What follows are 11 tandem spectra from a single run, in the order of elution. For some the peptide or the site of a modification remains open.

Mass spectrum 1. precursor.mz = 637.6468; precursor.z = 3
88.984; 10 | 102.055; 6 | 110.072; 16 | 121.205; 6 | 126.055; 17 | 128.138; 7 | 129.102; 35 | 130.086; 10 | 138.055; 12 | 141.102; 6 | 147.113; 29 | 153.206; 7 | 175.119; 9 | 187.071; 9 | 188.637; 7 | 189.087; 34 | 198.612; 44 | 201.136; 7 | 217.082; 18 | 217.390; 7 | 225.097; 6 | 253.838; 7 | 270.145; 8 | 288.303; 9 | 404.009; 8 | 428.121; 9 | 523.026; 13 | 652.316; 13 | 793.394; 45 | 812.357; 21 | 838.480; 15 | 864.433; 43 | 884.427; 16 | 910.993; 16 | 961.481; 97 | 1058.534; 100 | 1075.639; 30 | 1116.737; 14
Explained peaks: none
Putative IDs: unknown

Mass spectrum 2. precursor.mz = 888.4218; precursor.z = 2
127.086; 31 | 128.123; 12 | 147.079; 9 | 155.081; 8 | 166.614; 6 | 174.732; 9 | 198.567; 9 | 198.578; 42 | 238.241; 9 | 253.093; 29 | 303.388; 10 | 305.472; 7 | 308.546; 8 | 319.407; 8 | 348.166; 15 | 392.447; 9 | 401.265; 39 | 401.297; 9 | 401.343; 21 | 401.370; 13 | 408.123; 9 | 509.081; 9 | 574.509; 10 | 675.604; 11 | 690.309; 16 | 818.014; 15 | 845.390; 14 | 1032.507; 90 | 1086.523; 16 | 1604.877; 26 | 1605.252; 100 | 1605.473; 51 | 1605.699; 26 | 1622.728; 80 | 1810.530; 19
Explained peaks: 690.309: y(6); 253.093: b(2) +HD; 845.390: b(7); 1086.523: b(9) +QI; 348.166: b(3)-18
Putative IDs:
1) HDLHQVDQINNNNSK (0.60)

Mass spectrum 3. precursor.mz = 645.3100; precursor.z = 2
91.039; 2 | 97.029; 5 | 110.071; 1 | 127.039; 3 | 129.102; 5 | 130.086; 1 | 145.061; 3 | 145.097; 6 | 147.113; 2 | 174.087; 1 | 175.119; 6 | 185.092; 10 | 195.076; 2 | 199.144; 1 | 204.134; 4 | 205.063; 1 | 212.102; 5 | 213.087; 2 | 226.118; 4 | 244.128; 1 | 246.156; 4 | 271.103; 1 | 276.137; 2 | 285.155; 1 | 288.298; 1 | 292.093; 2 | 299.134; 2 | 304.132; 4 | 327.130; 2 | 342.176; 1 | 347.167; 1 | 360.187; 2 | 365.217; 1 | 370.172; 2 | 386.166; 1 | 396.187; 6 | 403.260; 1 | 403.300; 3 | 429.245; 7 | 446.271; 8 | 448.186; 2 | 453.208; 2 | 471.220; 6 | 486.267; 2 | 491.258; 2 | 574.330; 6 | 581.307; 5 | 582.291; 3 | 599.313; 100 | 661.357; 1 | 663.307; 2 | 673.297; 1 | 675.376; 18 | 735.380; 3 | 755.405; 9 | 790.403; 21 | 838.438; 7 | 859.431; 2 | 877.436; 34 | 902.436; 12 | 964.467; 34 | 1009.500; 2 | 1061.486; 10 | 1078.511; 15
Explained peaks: none
Putative IDs: no confident match
Part of the spectrum fits: DPNSSDTQSIAR, 2+, precursor 645.80. Ions: 175.119: y(1); 213.087: b(2); 246.156: y(2); 327.130: b(3); 446.271: y(4); 574.330: y(5); 675.376: y(6); 790.403: y(7); 877.436: y(8); 964.467: y(9); 1078.511: y(10)

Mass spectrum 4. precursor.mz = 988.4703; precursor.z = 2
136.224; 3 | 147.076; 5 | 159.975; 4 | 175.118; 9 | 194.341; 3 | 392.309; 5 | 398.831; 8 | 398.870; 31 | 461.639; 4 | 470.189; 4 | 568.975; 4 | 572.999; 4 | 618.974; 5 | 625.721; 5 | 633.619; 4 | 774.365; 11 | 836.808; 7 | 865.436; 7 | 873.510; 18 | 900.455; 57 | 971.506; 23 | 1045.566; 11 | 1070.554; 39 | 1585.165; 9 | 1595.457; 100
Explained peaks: none
Putative IDs: unassigned

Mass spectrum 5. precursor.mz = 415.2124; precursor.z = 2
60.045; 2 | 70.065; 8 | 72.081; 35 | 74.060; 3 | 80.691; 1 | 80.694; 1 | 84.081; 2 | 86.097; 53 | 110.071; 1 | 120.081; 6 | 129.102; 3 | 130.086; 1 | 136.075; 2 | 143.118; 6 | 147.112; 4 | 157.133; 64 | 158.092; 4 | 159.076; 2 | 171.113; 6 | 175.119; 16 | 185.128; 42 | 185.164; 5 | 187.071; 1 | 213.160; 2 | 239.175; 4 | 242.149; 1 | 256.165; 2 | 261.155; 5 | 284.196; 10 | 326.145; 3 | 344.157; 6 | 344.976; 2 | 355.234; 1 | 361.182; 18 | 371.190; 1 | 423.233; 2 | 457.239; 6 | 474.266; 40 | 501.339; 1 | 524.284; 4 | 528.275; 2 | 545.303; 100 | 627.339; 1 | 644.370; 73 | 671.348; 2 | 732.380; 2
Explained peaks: 175.119: y(1) +R; 423.233: y(3) +TF; 524.284: y(4) +T; 671.348: y(5) +F; 159.076: b(2) +SA; 158.092: y(1)-17; 60.045: a(1); 74.060: imm. T; 120.081: imm. F
Putative IDs:
1) SAFTTFR (0.65)
Likely also present: ALVALGER, 2+, precursor 414.75. Ions: 185.128: b(2); 284.196: b(3); 355.234: b(4); 361.182: y(3); 474.266: y(4); 545.303: y(5); 644.370: y(6)

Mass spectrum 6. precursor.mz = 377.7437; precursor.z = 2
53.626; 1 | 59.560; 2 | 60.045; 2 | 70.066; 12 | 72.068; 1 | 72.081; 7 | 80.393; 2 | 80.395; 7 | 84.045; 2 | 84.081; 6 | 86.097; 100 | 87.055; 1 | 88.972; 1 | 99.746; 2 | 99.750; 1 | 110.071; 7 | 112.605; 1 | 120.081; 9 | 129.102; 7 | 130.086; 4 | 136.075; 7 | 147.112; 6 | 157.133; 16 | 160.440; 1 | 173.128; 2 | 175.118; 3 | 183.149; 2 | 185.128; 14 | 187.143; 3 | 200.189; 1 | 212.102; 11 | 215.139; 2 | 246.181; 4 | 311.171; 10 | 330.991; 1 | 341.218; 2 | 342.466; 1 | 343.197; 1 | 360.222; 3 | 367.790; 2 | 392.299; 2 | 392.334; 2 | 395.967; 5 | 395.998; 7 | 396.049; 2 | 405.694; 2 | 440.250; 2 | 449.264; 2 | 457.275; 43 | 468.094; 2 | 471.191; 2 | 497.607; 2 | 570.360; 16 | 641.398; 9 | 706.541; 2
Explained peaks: 147.112: y(1) +K; 246.181: y(2) +V; 360.222: y(3) +N; 457.275: y(4) +P; 570.360: y(5) +L; 641.398: y(6) +A; 185.128: b(2) +LA; 129.102: y(1)-18; 130.086: y(1)-17; 343.197: y(3)-17; 440.250: y(4)-17; 157.133: a(2); 212.102: int. PN; 311.171: int. PNV; 70.066: imm. P; 72.081: imm. V; 84.081: imm. K-17; 86.097: imm. L/I; 87.055: imm. N
Putative IDs:
1) LALPNVK (0.98)
Bond coverage: 6 of 6; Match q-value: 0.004

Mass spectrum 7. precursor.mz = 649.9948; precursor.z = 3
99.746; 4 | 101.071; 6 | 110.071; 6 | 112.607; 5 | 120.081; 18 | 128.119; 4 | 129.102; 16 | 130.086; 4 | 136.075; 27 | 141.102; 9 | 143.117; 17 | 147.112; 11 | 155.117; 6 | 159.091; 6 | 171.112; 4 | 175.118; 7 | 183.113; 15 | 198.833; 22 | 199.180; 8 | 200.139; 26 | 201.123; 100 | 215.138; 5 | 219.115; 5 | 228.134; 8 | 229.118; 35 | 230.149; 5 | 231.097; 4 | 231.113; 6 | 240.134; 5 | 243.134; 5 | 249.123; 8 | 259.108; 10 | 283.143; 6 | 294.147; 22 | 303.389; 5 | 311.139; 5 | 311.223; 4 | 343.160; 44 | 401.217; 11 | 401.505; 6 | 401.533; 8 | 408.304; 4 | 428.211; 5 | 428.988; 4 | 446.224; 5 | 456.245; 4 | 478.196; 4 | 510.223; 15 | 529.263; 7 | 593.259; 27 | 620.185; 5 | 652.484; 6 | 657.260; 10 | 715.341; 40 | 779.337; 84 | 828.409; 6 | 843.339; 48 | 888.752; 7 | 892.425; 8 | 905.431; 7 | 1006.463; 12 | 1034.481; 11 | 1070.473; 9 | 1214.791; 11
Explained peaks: none
Putative IDs: unidentified
Part of the spectrum fits: DLNIWM[Oxidation]TDM[Oxidation]K, 2+, precursor 649.79. Ions: 147.112: y(1); 229.118: b(2); 294.147: y(2); 343.160: b(3); 456.245: b(4); 510.223: y(4); 657.260: y(5); 843.339: y(6)

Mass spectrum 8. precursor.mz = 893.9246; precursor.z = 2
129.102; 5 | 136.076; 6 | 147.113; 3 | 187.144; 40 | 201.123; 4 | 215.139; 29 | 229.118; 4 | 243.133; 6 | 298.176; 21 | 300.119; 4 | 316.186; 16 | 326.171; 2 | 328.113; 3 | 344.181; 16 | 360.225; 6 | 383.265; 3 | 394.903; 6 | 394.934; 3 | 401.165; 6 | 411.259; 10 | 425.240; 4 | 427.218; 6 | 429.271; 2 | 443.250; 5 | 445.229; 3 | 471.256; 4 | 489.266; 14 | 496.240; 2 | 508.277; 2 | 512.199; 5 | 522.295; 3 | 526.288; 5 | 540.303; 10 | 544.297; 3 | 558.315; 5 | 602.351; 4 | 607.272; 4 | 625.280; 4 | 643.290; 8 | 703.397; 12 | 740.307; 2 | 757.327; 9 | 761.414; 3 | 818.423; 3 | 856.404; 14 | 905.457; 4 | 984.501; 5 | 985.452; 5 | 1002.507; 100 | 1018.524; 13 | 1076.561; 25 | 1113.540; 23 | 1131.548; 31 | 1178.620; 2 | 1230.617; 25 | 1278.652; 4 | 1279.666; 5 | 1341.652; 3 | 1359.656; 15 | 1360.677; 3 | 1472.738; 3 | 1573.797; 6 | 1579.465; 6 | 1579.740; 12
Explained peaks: 147.113: y(1) +K; 1076.561: y(10); 1278.652: y(12) +TT; 129.102: y(1)-18; 328.113: b(3)-18; 136.076: imm. Y; 1279.666: y(12) M+1
Putative IDs:
1) ESEYTTPSTMALLESK (0.50)
Likely also present: TITLEVEPSDTIENVK, 2+, precursor 894.47. Ions: 215.139: b(2); 316.186: b(3); 360.225: y(3); 429.271: b(4); 489.266: y(4); 558.315: b(5); 602.351: y(5); 703.397: y(6); 818.423: y(7); 905.457: y(8); 1002.507: y(9); 1131.548: y(10); 1230.617: y(11); 1359.656: y(12); 1573.797: y(14)

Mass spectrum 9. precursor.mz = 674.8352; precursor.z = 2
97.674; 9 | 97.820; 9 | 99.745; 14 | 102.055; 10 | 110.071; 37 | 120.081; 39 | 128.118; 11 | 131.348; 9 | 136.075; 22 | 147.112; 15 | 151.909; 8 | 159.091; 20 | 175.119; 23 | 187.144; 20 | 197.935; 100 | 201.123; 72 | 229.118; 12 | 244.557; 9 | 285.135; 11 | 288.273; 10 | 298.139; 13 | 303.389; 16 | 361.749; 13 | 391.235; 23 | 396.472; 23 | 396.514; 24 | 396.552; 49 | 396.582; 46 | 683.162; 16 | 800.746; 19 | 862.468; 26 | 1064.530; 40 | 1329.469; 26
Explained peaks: none
Putative IDs: not identified

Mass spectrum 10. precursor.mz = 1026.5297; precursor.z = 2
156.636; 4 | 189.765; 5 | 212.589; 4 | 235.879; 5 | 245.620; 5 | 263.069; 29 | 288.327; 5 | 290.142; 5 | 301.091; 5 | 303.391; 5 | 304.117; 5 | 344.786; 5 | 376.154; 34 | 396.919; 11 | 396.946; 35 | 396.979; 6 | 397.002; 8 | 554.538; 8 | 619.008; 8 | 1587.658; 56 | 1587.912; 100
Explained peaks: none
Putative IDs: no reliable match

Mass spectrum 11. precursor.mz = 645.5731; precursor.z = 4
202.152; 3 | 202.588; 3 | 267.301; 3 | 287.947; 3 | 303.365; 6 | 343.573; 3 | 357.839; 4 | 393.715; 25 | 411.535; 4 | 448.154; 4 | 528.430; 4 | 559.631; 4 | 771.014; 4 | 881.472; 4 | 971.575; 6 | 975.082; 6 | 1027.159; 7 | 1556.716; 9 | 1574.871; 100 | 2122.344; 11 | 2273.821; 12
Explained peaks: none
Putative IDs: no peptide assigned

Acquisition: The analysed material came from Schistosoma mansoni. Experimental condition: material: esophageal fragment of adult worm; time: adult, 45 days after mouse infection. Peptides were generated by digestion with trypsin. The instrument in this experiment was Q Exactive HF.